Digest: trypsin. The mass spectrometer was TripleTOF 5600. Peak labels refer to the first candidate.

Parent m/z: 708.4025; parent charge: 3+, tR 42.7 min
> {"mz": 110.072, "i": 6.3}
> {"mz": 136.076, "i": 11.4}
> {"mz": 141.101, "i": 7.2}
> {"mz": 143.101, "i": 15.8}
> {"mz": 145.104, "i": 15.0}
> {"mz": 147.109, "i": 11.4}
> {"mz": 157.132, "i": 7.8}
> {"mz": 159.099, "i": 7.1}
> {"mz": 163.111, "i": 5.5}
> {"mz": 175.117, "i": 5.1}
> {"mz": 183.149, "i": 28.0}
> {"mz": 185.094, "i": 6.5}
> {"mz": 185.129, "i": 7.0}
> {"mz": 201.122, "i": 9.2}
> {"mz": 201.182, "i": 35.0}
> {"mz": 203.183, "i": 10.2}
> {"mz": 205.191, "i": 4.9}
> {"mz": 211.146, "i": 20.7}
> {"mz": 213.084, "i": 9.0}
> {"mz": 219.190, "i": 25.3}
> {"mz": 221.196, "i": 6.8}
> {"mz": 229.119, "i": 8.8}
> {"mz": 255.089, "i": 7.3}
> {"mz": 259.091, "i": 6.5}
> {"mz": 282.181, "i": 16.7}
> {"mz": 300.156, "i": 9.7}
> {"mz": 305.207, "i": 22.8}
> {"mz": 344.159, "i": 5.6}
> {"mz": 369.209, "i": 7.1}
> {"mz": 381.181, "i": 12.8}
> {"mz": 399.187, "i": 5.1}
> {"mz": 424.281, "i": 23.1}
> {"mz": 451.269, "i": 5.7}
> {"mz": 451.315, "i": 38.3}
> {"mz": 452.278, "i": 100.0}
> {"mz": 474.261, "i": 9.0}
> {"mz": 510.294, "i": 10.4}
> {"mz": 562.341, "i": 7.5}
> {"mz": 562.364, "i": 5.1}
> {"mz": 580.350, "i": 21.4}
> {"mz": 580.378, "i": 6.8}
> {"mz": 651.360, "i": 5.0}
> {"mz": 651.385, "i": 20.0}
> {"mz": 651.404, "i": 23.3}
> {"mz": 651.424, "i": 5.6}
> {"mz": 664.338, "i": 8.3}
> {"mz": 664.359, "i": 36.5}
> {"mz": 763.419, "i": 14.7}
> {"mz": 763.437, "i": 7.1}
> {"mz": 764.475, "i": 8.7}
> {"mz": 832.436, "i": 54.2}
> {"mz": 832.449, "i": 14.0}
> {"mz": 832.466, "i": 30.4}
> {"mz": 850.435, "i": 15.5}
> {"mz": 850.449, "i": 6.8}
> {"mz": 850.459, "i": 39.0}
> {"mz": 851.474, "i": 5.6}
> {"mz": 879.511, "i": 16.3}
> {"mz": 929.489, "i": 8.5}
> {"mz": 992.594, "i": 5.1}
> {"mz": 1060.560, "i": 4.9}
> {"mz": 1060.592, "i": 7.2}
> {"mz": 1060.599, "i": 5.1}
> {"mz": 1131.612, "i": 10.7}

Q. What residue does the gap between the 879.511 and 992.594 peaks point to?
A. Subtraction gives 113.083, which matches the residue mass of leucine or isoleucine (L/I) (113.084).

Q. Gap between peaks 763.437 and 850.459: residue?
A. The match is serine (S): gap 87.022, residue mass 87.032.

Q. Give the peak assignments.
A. 451.315 = y(1) +K(itraq8), 580.350 = y(2) +E, 651.404 = y(3) +A, 764.475 = y(4) +L, 879.511 = y(5) +D, 992.594 = y(6) +I, 452.278 = b(1) +(itraq8)-F, 664.359 = b(3) +PD, 763.437 = b(4) +V, 850.459 = b(5) +S, 1060.599 = b(7) +PL, 562.341 = y(2)-H2O, 832.449 = b(5)-H2O, 929.489 = b(6)-H2O, 424.281 = a(1), 282.181 = internal PLA, 300.156 = internal AID, 399.187 = internal PDVS, 510.294 = internal PLAID

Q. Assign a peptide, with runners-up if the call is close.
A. (itraq8)-FPDVSPLAIDLAEK(itraq8)
Reliability: confident, 99%

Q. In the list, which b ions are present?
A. b1, b3, b4, b5 and b7.

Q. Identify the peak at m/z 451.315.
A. The ion y(1) gives the peak at m/z 451.315; it corresponds to the last residue (K), charge 1+.

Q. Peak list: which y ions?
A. y1, y2, y3, y4, y5 and y6.

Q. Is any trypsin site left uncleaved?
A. No, none.